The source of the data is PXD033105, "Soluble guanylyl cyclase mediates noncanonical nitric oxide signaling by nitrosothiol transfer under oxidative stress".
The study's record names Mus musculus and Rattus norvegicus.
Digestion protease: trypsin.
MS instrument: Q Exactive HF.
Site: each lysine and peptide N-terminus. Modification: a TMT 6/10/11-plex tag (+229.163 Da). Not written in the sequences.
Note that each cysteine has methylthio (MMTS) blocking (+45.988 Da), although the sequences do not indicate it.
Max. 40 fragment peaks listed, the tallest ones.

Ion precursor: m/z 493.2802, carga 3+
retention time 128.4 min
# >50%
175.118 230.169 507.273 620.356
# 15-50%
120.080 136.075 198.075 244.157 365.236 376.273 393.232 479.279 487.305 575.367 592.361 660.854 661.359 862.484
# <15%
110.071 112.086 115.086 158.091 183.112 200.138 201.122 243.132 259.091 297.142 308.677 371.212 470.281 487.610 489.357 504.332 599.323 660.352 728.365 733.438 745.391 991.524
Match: YNILEEVGRR
Conf.: confident
Chemical formula: C62[13C]4H109N18[15N]O19 | Theoretical neutral mass: 1476.8252 Da | Explained intensity: 71% | Cleavages seen: 7 of 9 | Neutral mass: 1476.819 Da
Fragment assignments: imm. R-NH3 at 112.086; imm. Y at 136.075; y1-NH3 at 158.091; y1 at 175.118; tag ion at 230.169; int. LE at 243.132; y4++ at 244.157; int. EE at 259.091; y5++ at 308.677; a1 at 365.236; y3-NH3 at 371.212; b1 at 393.232; y4-NH3 at 470.281; a2 at 479.279; y4 at 487.305; b2 at 507.273; a3 at 592.361; y5-NH3 at 599.323; b3 at 620.356; y6-NH3 at 728.365; b4 at 733.438; y6 at 745.391; b5 at 862.484; b6 at 991.524